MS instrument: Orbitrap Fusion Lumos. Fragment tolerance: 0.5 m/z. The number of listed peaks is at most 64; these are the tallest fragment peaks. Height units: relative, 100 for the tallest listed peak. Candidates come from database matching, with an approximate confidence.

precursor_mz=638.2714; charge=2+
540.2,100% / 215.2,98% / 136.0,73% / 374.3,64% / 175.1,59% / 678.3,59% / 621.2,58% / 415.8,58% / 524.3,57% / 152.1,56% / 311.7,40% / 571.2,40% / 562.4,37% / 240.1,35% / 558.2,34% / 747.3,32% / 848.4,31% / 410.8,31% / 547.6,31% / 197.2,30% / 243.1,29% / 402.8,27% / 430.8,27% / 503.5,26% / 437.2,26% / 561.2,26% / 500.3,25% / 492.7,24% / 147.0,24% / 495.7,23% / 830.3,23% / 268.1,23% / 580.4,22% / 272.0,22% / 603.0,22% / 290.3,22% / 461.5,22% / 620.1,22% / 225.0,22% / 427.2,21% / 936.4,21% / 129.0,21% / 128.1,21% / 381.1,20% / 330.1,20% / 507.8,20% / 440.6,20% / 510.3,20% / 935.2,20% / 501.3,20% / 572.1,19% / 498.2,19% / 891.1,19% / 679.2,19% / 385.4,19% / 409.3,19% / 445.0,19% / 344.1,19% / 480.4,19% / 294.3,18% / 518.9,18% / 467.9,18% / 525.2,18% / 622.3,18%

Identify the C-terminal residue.
Arginine, written R.

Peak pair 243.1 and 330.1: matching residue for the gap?
Gap 87.0: serine (S), residue mass 87.0.

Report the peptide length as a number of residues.
11 residues in total.

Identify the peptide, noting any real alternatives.
ELSTS(+79.97)GPPHDR
Confidence: 95%

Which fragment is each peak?
175.1 = y1; 215.2 = a2; 225.0 = b2-H2O; 243.1 = b2; 311.7 = y5(2+); 330.1 = b3; 374.3 = y7-H3PO4(2+); 427.2 = y3; 500.3 = b5-H3PO4; 524.3 = y4; 525.2 = y4 isotope; 621.2 = y5; 622.3 = y5 isotope; 678.3 = y6; 679.2 = y6 isotope; 747.3 = y7-H3PO4; 848.4 = y8-H3PO4